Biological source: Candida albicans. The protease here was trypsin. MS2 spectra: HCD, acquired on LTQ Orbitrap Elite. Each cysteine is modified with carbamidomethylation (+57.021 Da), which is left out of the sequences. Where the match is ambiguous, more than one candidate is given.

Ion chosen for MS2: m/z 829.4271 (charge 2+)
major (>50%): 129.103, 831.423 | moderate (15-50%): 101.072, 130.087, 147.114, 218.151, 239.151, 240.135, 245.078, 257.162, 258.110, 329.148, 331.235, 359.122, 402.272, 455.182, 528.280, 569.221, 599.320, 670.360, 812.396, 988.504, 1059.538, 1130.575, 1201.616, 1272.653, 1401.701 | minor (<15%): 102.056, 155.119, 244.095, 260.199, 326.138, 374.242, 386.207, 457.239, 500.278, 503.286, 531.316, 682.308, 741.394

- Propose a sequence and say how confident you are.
  KQEAAAAAEQEEALAK (prob. 99%)

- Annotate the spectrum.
  y1-H2O	129.103
y1	147.114
y2	218.151
y11	1130.575
y10	1059.538
y14	1401.701
y9	988.504
y3	331.235
y4	402.272
b6	599.320
b2-NH3	240.135
y12	1201.616
y1-NH3	130.087
int. QE	258.110
b2-H2O	239.151
b2	257.162
y13	1272.653
Q immonium	101.072
b5	528.280
int. QEA	329.148
b7	670.360
b4	457.239
b3	386.207
E immonium	102.056
b8	741.394
y5	531.316

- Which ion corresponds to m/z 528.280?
  The annotation at m/z 528.280 is b5, which stands for the first 5 residues (KQEAA), charge 1+.

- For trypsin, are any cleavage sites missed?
  Cleavage was missed after K1, for a total of 1.

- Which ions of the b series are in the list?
  b2, b3, b4, b5, b6, b7 and b8.